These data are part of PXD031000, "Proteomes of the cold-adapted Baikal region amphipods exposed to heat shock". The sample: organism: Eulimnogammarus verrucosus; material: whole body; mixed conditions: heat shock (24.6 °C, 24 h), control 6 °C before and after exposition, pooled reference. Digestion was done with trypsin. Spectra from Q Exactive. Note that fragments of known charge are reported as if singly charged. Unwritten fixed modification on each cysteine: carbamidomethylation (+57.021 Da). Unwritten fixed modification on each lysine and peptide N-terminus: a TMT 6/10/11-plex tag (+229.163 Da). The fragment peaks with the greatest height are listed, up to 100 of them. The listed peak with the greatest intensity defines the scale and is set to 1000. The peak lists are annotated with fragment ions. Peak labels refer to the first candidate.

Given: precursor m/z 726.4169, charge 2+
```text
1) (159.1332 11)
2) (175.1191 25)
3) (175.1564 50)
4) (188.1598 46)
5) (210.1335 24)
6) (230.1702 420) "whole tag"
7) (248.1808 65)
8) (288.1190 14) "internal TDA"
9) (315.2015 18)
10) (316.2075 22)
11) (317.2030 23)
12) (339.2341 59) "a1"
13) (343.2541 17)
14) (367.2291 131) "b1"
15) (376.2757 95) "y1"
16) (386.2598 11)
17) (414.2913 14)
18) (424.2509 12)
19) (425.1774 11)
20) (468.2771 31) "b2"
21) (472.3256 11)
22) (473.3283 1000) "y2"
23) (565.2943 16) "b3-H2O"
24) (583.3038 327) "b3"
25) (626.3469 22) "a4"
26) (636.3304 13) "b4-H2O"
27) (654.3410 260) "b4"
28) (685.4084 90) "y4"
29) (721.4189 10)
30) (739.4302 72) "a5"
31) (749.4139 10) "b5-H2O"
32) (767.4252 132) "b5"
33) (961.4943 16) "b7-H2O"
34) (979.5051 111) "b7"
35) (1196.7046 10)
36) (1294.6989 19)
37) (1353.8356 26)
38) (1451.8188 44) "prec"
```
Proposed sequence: HTDAIPDPK
Conf.: 99%
Modified residues: only the fixed ones; Chemical formula: C59[13C]8H108N14[15N]2O19; Theoretical neutral mass: 1450.8186 Da; Mass error: +0.5 ppm; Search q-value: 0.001; Precursor neutral mass: 1450.819 Da; Stretches of unproven order: P6-D7